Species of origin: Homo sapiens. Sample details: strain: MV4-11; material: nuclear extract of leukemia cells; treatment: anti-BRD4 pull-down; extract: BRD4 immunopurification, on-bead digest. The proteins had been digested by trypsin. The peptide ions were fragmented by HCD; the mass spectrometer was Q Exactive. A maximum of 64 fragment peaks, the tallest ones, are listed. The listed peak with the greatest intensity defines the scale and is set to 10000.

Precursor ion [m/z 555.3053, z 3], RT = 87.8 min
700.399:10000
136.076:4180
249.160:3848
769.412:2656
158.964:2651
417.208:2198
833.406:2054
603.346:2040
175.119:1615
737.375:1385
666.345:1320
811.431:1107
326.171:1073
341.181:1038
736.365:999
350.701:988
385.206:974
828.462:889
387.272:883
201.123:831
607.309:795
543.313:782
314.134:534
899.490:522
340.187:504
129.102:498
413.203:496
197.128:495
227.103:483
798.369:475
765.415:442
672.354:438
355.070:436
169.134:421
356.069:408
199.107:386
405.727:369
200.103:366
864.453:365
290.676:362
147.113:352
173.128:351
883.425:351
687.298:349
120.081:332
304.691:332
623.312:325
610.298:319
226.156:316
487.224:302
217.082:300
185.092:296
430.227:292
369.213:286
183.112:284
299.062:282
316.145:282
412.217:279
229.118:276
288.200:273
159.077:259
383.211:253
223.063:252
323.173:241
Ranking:
1. PKDPVEVAQPSEVLR: very high, 99%
Modified residues: none
Elemental formula: C73H122N20O24
Explained intensity: 41%
Source protein: ETS-related transcription factor Elf-1 (ELF1, P32519)
Position in protein: 355-369
Taxon: Homo sapiens
Precursor neutral mass: 1662.894 Da
Residues the ladder does not order: P1-K2, P4-E6, S11-E12
Fragment assignments:
700.399:10000 "y6"
136.076:4180 "none"
249.160:3848 "none"
769.412:2656 "none"
158.964:2651 "none"
417.208:2198 "none"
833.406:2054 "none"
603.346:2040 "y5"
175.119:1615 "y1"
737.375:1385 "none"
666.345:1320 "b6"
811.431:1107 "y7-NH3"
326.171:1073 "internal PVE"
341.181:1038 "b3"
736.365:999 "none"
350.701:988 "y6^2"
385.206:974 "none"
828.462:889 "y7"
387.272:883 "y3"
201.123:831 "none"
607.309:795 "none"
543.313:782 "none"
314.134:534 "internal PSE"
899.490:522 "y8"
340.187:504 "none"
129.102:498 "none"
413.203:496 "internal PSEV"
197.128:495 "none"
227.103:483 "none"
798.369:475 "none"
765.415:442 "b7"
672.354:438 "none"
355.070:436 "none"
169.134:421 "none"
356.069:408 "none"
199.107:386 "none"
405.727:369 "y7-H2O^2"
200.103:366 "none"
864.453:365 "none"
290.676:362 "none"
147.113:352 "none"
173.128:351 "none"
883.425:351 "none"
687.298:349 "none"
120.081:332 "none"
304.691:332 "none"
623.312:325 "none"
610.298:319 "none"
226.156:316 "b2"
487.224:302 "none"
217.082:300 "none"
185.092:296 "none"
430.227:292 "none"
369.213:286 "none"
183.112:284 "none"
299.062:282 "none"
316.145:282 "none"
412.217:279 "none"
229.118:276 "none"
288.200:273 "y2"
159.077:259 "none"
383.211:253 "b7^2"
223.063:252 "none"
323.173:241 "b3-H2O"